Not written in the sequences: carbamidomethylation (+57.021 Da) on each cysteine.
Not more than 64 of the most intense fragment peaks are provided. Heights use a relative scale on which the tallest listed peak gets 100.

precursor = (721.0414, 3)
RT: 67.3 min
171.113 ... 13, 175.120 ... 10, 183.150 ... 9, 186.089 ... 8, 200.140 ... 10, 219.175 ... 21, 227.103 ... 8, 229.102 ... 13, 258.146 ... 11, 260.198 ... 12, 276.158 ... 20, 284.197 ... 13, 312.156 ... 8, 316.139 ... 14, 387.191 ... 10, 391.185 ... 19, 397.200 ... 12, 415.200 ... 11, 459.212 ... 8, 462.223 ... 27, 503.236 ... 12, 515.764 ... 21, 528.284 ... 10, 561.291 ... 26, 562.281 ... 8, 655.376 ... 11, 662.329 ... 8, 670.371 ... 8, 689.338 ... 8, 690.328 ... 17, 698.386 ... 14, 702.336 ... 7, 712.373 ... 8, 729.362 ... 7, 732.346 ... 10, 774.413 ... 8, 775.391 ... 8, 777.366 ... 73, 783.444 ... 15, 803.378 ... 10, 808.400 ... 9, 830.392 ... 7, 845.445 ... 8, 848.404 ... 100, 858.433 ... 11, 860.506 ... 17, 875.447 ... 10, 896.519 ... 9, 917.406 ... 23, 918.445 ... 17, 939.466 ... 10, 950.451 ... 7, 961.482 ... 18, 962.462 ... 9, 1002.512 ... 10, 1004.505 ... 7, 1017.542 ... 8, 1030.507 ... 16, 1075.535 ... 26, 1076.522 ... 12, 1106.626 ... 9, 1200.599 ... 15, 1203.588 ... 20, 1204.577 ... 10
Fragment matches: {"276.158": "y2 +EK", "391.185": "y3 +D", "462.223": "y4 +A", "561.291": "y5 +V", "690.328": "y6 +E", "777.366": "y7 +S", "848.404": "y8 +A", "961.482": "y9 +I", "1075.535": "y10 +N", "1203.588": "y12 +GA", "732.346": "y14^2 +LM[Oxidation]", "939.466": "y18^2", "171.113": "b2 +LG", "284.197": "b3 +I", "698.386": "b7", "1200.599": "b12", "258.146": "y2-18", "830.392": "y8-18", "186.089": "internal-AN", "229.102": "internal-PM", "387.191": "internal-ASEV", "415.200": "internal-PMSV", "528.284": "internal-PMSVL"}
Proposed peptides:
* LGIPMSVLM[Oxidation]GANIASEVADEK (favoured, 75%)
* LGIPM[Oxidation]SVLMGANIASEVADEK (outside chance, 20%)
Too few site-determining ions to place the modification firmly.
Organism: Homo sapiens
Observed mass: 2160.102 Da

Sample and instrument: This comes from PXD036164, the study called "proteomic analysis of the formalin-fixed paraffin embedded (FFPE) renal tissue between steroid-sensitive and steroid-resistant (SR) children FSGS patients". This one is from Homo sapiens. Sample conditions: material: kidney biopsy, formalin-fixed paraffin-embedded; clinical group: focal segmental glomerulosclerosis (children). Digested with trypsin. Acquisition: HCD on Q Exactive HF.